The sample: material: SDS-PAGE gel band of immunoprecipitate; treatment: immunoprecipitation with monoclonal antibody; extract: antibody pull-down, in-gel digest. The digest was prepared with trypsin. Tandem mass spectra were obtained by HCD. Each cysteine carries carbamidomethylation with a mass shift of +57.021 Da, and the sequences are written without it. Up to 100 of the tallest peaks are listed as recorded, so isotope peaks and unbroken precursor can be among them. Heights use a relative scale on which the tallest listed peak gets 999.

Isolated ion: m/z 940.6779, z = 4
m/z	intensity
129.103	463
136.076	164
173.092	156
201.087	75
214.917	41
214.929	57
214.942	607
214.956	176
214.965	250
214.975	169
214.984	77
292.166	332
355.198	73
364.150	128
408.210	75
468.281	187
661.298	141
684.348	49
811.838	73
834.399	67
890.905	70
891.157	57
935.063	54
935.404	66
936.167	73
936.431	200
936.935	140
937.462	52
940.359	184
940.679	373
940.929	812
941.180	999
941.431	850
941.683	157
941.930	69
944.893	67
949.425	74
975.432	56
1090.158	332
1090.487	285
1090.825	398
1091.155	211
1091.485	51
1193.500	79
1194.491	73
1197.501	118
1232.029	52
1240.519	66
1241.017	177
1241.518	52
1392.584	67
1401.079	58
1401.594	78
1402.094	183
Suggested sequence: AEYKPEKLPSHSFEIDHEDADKDEDTTSHSSSK
How sure: highly likely
Modified residues: none
Error: +0.1 ppm
Intensity explained: 68%
Protein: Dedicator of cytokinesis protein 10 (DOCK10, Q96BY6)
Location: 140-172
Organism: Homo sapiens
Interpreted peaks: 941.180 [parent 4+ 2nd isotope], 941.431 [parent 4+ 3rd isotope], 940.929 [parent 4+ isotope], 129.103 [y1-H2O], 1090.825 [y29 3+ 2nd isotope], 940.679 [parent 4+], 1090.158 [y29 3+], 1090.487 [y29 3+ isotope], 1091.155 [y29 3+ 3rd isotope], 936.431 [parent-NH3 4+], 468.281 [PEKL internal], 1241.017 [y22 2+ isotope], 136.076 [imm Y], 173.092 [a2], 661.298 [y12 2+], 364.150 [b3], 1193.500 [y11], 201.087 [b2], 408.210 [y4], 949.425 [y9], 811.838 [y15 2+], 355.198 [KPE internal], 936.167 [parent-H2O 4+], 944.893 [y17 2+], 1392.584 [y25-NH3 2+], 834.399 [y8], 1240.519 [y22 2+], 1401.079 [y25 2+], 1241.518 [y22 2+ 2nd isotope], 684.348 [b12 2+]